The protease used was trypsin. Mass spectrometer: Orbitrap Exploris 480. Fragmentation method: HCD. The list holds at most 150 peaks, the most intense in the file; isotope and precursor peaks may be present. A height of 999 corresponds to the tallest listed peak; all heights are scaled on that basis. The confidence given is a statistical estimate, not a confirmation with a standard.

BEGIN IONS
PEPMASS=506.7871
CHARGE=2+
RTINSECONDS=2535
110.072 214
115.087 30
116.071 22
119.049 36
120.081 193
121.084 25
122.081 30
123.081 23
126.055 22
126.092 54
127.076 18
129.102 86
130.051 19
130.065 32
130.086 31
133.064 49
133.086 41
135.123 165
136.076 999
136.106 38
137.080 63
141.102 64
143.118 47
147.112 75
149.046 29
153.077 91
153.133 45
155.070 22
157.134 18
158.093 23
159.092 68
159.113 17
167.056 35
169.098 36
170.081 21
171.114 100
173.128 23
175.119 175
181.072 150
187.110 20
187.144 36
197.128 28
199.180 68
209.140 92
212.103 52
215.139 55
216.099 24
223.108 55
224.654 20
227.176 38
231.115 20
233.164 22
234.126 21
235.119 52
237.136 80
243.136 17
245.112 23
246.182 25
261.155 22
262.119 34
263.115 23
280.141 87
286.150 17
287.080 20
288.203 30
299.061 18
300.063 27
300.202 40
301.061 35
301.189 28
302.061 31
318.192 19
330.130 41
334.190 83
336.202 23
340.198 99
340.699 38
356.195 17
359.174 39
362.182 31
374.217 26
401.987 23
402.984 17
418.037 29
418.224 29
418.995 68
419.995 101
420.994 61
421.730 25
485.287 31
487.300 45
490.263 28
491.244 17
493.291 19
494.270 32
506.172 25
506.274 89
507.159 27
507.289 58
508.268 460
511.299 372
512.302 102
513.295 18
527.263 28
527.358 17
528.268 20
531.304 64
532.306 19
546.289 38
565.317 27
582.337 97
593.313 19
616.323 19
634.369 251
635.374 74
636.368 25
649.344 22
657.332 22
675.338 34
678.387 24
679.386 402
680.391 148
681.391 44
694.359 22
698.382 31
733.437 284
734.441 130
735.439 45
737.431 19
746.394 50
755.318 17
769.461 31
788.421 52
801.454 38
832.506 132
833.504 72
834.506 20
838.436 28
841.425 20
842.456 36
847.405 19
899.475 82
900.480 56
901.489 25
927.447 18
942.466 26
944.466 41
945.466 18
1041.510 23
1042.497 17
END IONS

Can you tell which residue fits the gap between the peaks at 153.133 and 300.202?
The residue mass of phenylalanine (F) is 147.068, which matches the gap of 147.069.

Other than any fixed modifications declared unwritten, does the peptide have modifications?
Yes. To be listed: a heavy SILAC label on K9.

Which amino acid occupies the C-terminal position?
It is lysine (K).

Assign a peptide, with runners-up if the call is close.
1. IGYPAPNFK(+6)	0.90

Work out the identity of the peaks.
120.081 is Imm-F, 121.084 is Imm-F+i, 135.123 is y1-H2O, 136.076 is Imm-Y, 136.106 is y1-NH3, 137.080 is Imm-Y+i, 143.118 is a2, 153.133 is y1, 171.114 is b2, 300.202 is y2, 340.198 is y6²⁺, 340.699 is y6²⁺+i, 359.174 is int PNF, 421.730 is y7²⁺, 493.291 is y4-H2O, 494.270 is y4-NH3, 511.299 is y4, 512.302 is y4+i, 527.263 is int PAPNF, 528.268 is int PAPNF+i, 582.337 is y5, 679.386 is y6, 680.391 is y6+i, 681.391 is y6+2i, 842.456 is y7, 899.475 is y8, 900.480 is y8+i, 901.489 is y8+2i

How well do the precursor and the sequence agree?
m/z (calc) = 506.7815; error = +11.0 ppm.

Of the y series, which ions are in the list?
y1, y2, y4, y5, y6, y7 and y8.

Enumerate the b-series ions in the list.
b2.

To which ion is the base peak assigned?
m/z 136.076 is Imm-Y: the immonium ion of tyrosine.